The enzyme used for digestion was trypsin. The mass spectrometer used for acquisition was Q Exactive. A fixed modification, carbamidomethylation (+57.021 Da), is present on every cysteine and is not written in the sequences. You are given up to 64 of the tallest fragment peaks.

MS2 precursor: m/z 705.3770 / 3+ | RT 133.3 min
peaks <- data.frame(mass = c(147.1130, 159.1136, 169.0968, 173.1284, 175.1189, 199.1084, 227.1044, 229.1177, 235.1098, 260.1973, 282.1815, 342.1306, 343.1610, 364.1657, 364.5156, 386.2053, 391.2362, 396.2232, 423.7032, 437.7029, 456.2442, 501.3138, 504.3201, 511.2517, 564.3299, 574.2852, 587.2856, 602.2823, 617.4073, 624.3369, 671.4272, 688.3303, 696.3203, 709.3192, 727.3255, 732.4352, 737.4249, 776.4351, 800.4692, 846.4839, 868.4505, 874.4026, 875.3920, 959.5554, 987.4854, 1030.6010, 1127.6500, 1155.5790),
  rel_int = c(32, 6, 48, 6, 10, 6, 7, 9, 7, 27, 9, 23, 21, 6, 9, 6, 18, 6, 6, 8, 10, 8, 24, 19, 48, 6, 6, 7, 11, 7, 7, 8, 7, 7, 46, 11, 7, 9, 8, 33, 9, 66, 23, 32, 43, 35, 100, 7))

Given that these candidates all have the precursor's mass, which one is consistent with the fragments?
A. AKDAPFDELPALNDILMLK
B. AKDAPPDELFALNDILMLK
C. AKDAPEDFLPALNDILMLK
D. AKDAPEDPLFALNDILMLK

Answer: C
b and y ion matches: 16 for A, 11 for B, 18 for C and 13 for D.

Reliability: very strong
Identified fragments:
ion	m/z
y1	147.1130
internal AP	169.0968
internal PE-CO	199.1084
internal PE	227.1044
internal DI	229.1177
y2	260.1973
internal LPA	282.1815
internal PED	342.1306
internal LND	343.1610
b7++	364.1657
b4	386.2053
y3	391.2362
internal PALN	396.2232
b8++	437.7029
internal LNDI	456.2442
y4	504.3201
internal PALND	511.2517
y10++	564.3299
internal PEDFL	602.2823
y5	617.4073
internal PALNDI	624.3369
b7-H2O	709.3192
b7	727.3255
y6	732.4352
y7	846.4839
b8	874.4026
y8	959.5554
b9	987.4854
y9	1030.6010
y10	1127.6500
b11	1155.5790